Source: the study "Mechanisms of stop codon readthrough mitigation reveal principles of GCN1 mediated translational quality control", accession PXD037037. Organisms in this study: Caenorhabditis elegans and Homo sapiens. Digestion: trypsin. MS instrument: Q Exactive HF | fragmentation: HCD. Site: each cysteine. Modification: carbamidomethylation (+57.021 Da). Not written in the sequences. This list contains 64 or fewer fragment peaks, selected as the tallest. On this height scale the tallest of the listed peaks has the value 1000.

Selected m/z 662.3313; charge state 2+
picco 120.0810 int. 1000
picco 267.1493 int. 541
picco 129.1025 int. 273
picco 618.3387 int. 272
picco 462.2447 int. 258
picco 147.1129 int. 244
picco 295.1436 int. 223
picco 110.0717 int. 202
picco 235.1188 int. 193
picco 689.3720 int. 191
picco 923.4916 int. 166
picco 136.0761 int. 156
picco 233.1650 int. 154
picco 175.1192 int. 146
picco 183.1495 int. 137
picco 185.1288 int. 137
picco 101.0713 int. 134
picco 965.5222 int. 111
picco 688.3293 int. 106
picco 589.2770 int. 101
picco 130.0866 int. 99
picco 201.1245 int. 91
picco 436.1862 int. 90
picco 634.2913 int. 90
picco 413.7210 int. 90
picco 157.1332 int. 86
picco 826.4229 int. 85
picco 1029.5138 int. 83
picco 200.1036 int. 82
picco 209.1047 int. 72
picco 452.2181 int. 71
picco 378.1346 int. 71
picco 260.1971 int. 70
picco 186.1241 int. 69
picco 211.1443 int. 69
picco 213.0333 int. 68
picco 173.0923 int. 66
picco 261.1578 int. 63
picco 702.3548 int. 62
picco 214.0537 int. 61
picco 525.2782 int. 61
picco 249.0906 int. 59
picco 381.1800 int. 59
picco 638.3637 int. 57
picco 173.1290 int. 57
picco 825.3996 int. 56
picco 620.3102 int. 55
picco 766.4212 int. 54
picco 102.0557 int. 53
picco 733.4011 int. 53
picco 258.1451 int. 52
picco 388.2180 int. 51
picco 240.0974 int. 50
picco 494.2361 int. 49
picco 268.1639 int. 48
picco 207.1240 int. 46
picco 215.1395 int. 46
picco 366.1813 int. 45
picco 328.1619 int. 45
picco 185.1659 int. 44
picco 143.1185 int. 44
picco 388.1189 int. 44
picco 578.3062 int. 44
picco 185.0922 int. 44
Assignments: 147.1129 [y1 +K] | 381.1800 [y3 +SM(+15.99)] | 452.2181 [y4 +A] | 589.2770 [y5 +H] | 702.3548 [y6 +L] | 1029.5138 [y9 +AQQ] | 295.1436 [b2 +FF] | 366.1813 [b3 +A] | 494.2361 [b4 +Q] | 129.1025 [y1-H2O] | 130.0866 [y1-NH3] | 388.2180 [y4-CH4SO] | 525.2782 [y5-CH4SO] | 638.3637 [y6-CH4SO] | 766.4212 [y7-CH4SO] | 965.5222 [y9-CH4SO] | 267.1493 [a2] | 328.1619 [internal AQQ] | 101.0713 [immonium Q] | 110.0717 [immonium H] | 120.0810 [immonium F]
Shortlist:
1. FFAQQLHASM(+15.99)K (99%)
Modified residues: oxidation on M10 | Chemical formula: C60H90N16O16S | Precursor error: +2.9 ppm | Cleavages seen: 8 of 10 | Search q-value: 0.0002 | Protein: Annexin (nex-1, G5EEA8) | Protein positions: 248-258 | Protein's organism: Caenorhabditis elegans | Measured neutral mass: 1322.648 Da | Order taken from the database: S9-M10